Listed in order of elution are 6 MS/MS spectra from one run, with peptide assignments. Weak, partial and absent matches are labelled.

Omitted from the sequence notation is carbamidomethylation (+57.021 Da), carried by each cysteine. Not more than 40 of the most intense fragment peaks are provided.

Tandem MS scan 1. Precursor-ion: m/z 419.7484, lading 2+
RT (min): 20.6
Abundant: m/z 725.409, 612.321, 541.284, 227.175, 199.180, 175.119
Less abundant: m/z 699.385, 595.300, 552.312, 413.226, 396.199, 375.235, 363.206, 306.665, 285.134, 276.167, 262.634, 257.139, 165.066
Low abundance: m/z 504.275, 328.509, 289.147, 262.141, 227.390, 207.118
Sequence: LLAQHTR [near certain, 99%]
Mods: none
Calculated monoisotopic mass: 837.4821 Da
Precursor error: +0.2 ppm
Explained intensity: 82%
Residues whose order the peaks leave open: none
Assigned peaks:
| m/z | ion |
|---|---|
| 175.119 | y_1 |
| 199.180 | a_2 |
| 227.175 | b_2 |
| 262.141 | y_4-H2O++ |
| 262.634 | y_4-NH3++ |
| 276.167 | y_2 |
| 306.665 | y_5++ |
| 363.206 | y_6++ |
| 396.199 | y_3-NH3 |
| 413.226 | y_3 |
| 541.284 | y_4 |
| 595.300 | y_5-NH3 |
| 612.321 | y_5 |
| 725.409 | y_6 |

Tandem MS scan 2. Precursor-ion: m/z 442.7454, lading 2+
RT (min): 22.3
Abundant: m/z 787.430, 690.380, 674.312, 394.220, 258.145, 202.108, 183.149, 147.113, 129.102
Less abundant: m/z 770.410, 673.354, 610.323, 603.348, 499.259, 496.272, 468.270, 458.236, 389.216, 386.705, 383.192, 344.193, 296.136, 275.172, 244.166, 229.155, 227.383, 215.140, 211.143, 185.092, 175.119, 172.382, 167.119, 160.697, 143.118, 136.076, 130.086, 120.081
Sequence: PPSTLNQK [near certain, 99%]
Mods: none
Calculated monoisotopic mass: 883.4763 Da
Precursor error: -0.1 ppm
Explained intensity: 64%
Residues whose order the peaks leave open: none
Assigned peaks:
| m/z | ion |
|---|---|
| 129.102 | y_1-H2O |
| 130.086 | y_1-NH3 |
| 147.113 | y_1 |
| 167.119 | a_2 |
| 185.092 | PS internal |
| 215.140 | TL internal |
| 258.145 | y_2-NH3 |
| 275.172 | y_2 |
| 383.192 | b_4 |
| 389.216 | y_3 |
| 394.220 | y_7++ |
| 496.272 | b_5 |
| 603.348 | y_5 |
| 610.323 | b_6 |
| 673.354 | y_6-NH3 |
| 690.380 | y_6 |
| 770.410 | y_7-NH3 |
| 787.430 | y_7 |

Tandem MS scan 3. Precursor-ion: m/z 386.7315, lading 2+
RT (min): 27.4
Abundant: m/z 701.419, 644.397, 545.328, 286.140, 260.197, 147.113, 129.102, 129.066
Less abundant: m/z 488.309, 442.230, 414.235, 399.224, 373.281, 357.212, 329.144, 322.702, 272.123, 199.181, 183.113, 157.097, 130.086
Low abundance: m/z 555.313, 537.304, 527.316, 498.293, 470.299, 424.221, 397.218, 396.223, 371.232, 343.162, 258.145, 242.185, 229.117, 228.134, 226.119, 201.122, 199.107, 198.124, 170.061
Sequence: AGVGDIIK [near certain, 99%]
Mods: none
Calculated monoisotopic mass: 771.4491 Da
Precursor error: -0.8 ppm
Explained intensity: 86%
Residues whose order the peaks leave open: none
Assigned peaks:
| m/z | ion |
|---|---|
| 129.066 | b_2 |
| 129.102 | y_1-H2O |
| 130.086 | y_1-NH3 |
| 147.113 | y_1 |
| 157.097 | GV internal |
| 201.122 | DI-CO internal |
| 228.134 | b_3 |
| 229.117 | DI internal |
| 242.185 | y_2-H2O |
| 260.197 | y_2 |
| 272.123 | VGD internal |
| 286.140 | GDI internal |
| 322.702 | y_6++ |
| 329.144 | GVGD internal |
| 373.281 | y_3 |
| 399.224 | GDII internal |
| 470.299 | y_4-H2O |
| 488.309 | y_4 |
| 527.316 | y_5-H2O |
| 545.328 | y_5 |
| 644.397 | y_6 |
| 701.419 | y_7 |

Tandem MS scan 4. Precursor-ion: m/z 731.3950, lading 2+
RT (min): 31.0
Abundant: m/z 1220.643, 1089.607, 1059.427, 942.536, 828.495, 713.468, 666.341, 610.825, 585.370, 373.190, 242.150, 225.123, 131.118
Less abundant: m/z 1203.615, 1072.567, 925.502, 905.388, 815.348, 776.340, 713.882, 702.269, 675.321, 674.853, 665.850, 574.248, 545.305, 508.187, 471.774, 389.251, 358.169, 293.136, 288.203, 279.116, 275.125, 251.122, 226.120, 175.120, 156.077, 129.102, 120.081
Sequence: LQMFNDKPVTLR [near certain, 99%]
Mods: none
Calculated monoisotopic mass: 1460.7810 Da
Precursor error: -3.8 ppm
Explained intensity: 78%
Residues whose order the peaks leave open: P8-V9
Assigned peaks:
| m/z | ion |
|---|---|
| 120.081 | F immonium |
| 175.120 | y_1 |
| 225.123 | b_2-NH3 |
| 242.150 | b_2 |
| 251.122 | MF-CO internal |
| 279.116 | MF internal |
| 288.203 | y_2 |
| 373.190 | b_3 |
| 389.251 | y_3 |
| 471.774 | y_8++ |
| 508.187 | MFND internal |
| 545.305 | y_9++ |
| 585.370 | y_5 |
| 610.825 | y_10++ |
| 665.850 | y_11-H2O++ |
| 666.341 | y_11-NH3++ |
| 674.853 | y_11++ |
| 713.468 | y_6 |
| 828.495 | y_7 |
| 925.502 | y_8-NH3 |
| 942.536 | y_8 |
| 1072.567 | y_9-NH3 |
| 1089.607 | y_9 |
| 1203.615 | y_10-NH3 |
| 1220.643 | y_10 |

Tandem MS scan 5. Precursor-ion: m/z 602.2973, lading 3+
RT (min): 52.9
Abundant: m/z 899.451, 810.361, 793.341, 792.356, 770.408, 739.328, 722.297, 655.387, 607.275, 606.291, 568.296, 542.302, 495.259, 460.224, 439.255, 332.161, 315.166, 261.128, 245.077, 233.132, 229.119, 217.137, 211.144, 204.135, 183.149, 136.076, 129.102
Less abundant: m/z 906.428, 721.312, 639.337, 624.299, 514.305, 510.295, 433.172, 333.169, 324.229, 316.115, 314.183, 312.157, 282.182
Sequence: no peptide assigned

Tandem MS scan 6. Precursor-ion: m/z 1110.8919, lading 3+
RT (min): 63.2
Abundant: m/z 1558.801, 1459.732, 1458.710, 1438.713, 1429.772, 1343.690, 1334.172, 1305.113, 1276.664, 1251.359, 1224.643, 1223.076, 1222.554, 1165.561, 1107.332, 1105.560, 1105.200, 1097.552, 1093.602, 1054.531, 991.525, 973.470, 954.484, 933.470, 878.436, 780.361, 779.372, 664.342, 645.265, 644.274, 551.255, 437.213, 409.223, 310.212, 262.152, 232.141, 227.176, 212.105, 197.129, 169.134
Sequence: LLTSPVLYNGN[Deamidated]LVVGDSEGYLHWINVEDGR [toss-up, 45%]; or LLTSPVLYN[Deamidated]GNLVVGDSEGYLHWINVEDGR [long shot, 10%]; or something else [toss-up, 45%]
Localization is not certain.
Assigned peaks (best match):
| m/z | ion |
|---|---|
| 227.176 | b_2 |
| 232.141 | y_2 |
| 310.212 | b_3-H2O |
| 973.470 | y_17++ |
| 1105.200 | prec-NH3+++ |
| 1165.561 | y_21++ |
| 1458.710 | y_12 |

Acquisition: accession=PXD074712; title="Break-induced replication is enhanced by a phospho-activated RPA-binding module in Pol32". Species in the dataset: Escherichia coli and Saccharomyces cerevisiae. Recorded for this sample: material: recombinant Trx-Pol32 RBM (aa 248-264) fusion protein expressed in E. coli; treatment: in vitro kinase reaction with TAP-tagged Cka2. Cleaved with trypsin. Fragmentation by HCD; spectra measured on Orbitrap Exploris 480.